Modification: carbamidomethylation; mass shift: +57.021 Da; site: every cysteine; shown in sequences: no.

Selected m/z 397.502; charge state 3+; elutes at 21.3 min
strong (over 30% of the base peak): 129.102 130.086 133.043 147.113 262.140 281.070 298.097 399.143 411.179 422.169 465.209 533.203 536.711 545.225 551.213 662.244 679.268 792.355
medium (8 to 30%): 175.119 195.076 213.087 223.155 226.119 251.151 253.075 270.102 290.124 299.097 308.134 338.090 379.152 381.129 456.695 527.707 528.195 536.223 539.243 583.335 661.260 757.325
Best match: TCHIQECDK [99%]
Modifications: only the fixed ones | Molecular formula: C46H75N15O18S2 | Calculated monoisotopic mass: 1189.4856 Da | Bonds covered: 8 of 8 | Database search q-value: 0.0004 | Taxon: Homo sapiens | Observed mass: 1189.484 Da | Order taken from the database: none
Identified fragments:
* 129.10 = y1-H2O
* 130.09 = y1-NH3
* 133.04 = immonium C(cam)
* 147.11 = y1
* 223.16 = HI-CO internal
* 251.15 = HI internal
* 262.14 = y2
* 270.10 = CH-CO internal
* 298.10 = CH internal
* 381.13 = b3-H2O
* 399.14 = b3
* 411.18 = CHI internal
* 422.17 = y3
* 456.70 = y7-NH3^2
* 465.21 = y7^2
* 533.20 = y4-H2O
* 536.22 = y8-H2O^2
* 536.71 = y8-NH3^2
* 545.23 = y8^2
* 551.21 = y4
* 661.26 = y5-H2O
* 662.24 = y5-NH3
* 679.27 = y5
* 792.36 = y6

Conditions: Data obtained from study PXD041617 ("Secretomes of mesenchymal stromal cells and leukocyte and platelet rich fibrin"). Taxon: Homo sapiens. The protease used was trypsin. Fragment spectra were generated by HCD and measured on LTQ Orbitrap Elite.